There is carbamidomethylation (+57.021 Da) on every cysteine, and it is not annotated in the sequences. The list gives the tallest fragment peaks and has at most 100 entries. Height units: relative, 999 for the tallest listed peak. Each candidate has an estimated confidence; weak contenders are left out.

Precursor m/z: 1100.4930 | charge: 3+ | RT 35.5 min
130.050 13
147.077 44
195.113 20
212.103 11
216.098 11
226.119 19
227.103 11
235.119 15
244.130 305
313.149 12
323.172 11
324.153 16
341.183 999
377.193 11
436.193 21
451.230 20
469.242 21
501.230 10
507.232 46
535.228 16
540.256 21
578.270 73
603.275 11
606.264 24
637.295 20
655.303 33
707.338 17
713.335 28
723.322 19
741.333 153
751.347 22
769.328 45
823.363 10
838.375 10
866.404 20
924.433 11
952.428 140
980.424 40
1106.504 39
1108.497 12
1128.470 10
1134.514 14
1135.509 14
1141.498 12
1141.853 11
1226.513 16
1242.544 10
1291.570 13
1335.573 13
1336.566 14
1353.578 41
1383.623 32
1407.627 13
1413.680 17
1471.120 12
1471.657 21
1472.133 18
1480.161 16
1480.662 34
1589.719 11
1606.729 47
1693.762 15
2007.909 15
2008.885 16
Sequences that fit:
  SNPHAAYPNPGPSTSQPQSSMGYSATSQQPPQ: probable
Elemental formula: C139H207N41O51S | Theoretical neutral mass: 3298.4585 Da | Bonds covered: 11 of 31 | Measured neutral mass: 3298.457 Da | Order not fixed by the main ion series: S1-H4, P8-N9, P10-G11, P12-Q16, P17-Q28
Fragment ions:
130.050  y1-NH3
147.077  y1
195.113  int PP
212.103  int NP
216.098  int SQ
226.119  y2-H2O
227.103  y2-NH3
235.119  int PH
244.130  y2
313.149  int SQP
323.172  y3-H2O
324.153  y3-NH3
341.183  y3
377.193  int PHAA
436.193  b4
451.230  y4-H2O
469.242  y4
501.230  int PSTSQ
507.232  b5
540.256  int PHAAY
578.270  b6
713.335  a7
723.322  b7-H2O
741.333  b7
924.433  a9
952.428  b9
1106.504  b11
1480.161  b29++
1480.662  b29++ M+1
1606.729  b16
1693.762  y16

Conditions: Sample source (organism): Homo sapiens. The data were collected using HCD fragmentation.